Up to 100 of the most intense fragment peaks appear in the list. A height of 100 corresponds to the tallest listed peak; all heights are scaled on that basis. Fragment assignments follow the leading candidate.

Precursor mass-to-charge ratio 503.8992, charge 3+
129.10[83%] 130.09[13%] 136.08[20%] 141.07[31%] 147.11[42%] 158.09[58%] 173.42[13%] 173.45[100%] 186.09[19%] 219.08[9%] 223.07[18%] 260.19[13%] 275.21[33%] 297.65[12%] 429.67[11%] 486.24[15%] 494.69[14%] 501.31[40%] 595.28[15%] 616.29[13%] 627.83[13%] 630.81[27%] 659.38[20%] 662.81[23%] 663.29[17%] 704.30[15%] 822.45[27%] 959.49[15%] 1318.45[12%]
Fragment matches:
147.11: y1 +K
275.21: y2 +K
501.31: y4 +PE
659.38: y6 +SA
822.45: y7 +Y
959.49: y8 +H
662.81: y11^2+ +AM[Oxidation]M[Oxidation]
186.09: b2 +NA
129.10: y1-H2O
130.09: y1-NH3
158.09: a2
136.08: Imm-Y
What it could be:
1) NAAM[Oxidation]M[Oxidation]HYSAPEKK	high, 99%
Chemical formula: C63H100N18O21S2; Mass error: +0.4 ppm; Backbone bonds with an ion: 7 of 12; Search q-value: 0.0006; Source protein: Creatinase (HMPREF0397_1178, D5RD93); Residues: 364-376

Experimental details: The material is from Fusobacterium nucleatum subsp. nucleatum ATCC 23726. Sample details: strain: ATCC 23726. Cleavage enzyme: trypsin. Mass spectrometer: Orbitrap Fusion. Fragmentation method: HCD.